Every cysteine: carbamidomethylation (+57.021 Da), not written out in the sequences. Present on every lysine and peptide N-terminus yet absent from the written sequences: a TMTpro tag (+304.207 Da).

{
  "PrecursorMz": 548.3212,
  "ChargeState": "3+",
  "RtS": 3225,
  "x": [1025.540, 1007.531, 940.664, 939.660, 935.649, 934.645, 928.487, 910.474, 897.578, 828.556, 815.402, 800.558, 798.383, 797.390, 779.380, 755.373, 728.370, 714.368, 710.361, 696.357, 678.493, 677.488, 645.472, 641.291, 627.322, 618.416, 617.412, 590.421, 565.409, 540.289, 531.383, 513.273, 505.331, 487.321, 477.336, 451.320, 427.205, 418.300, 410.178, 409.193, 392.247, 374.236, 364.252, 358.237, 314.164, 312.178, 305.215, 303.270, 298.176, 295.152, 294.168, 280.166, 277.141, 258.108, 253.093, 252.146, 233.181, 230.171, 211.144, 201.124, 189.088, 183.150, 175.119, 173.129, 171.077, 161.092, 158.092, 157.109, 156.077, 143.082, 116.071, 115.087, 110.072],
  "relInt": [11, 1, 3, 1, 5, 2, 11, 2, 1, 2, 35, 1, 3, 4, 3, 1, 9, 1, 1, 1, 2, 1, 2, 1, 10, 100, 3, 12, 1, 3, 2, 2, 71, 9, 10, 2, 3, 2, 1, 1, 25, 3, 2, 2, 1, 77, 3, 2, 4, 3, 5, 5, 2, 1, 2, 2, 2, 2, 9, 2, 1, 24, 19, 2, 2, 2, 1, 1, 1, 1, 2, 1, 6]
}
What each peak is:
175.119	y1 +R
312.178	y2 +H
427.205	y3 +D
540.289	y4 +L
627.322	y5 +S
314.164	y5++
728.370	y6 +T
815.402	y7 +S
928.487	y8 +L
1025.540	y9 +P
513.273	y9++
392.247	b1 +S
505.331	b2 +L
618.416	b3 +L
828.556	b5 +PL
157.109	y1-H2O
158.092	y1-NH3
294.168	y2-H2O
295.152	y2-NH3
409.193	y3-H2O
410.178	y3-NH3
710.361	y6-H2O
797.390	y7-H2O
798.383	y7-NH3
910.474	y8-H2O
1007.531	y9-H2O
487.321	b2-H2O
897.578	b6-H2O
364.252	a1
477.336	a2
590.421	a3
800.558	a5
161.092	internal ST-CO
171.077	internal ST-H2O
173.129	internal LS-CO
183.150	internal LP-CO
189.088	internal ST
201.124	internal LS
211.144	internal LP
253.093	internal DH
280.166	internal PLS-H2O
298.176	internal PLS
110.072	imm(H)
305.215	tag ion
Call: SLLPLSTSLDHR
Confidence: almost certain, 99%
PTMs: only the fixed ones
Molecular formula: C66[13C]7H124N18[15N]2O22
Matched intensity: 90%
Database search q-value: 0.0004
Protein match: Gem-associated protein 5 (GEMIN5, Q8TEQ6)
Location: 847-858
Protein's organism: Homo sapiens
Neutral mass: 1641.942 Da

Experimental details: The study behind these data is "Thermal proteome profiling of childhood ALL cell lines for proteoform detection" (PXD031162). Origin (species): Homo sapiens. Sample details: material: cells; health: childhood B cell precursor acute lymphoblastic leukemia; extract: soluble protein after heat treatment; fraction: 55. The digestion used trypsin. Instrument: Q Exactive HF (fragmentation by HCD).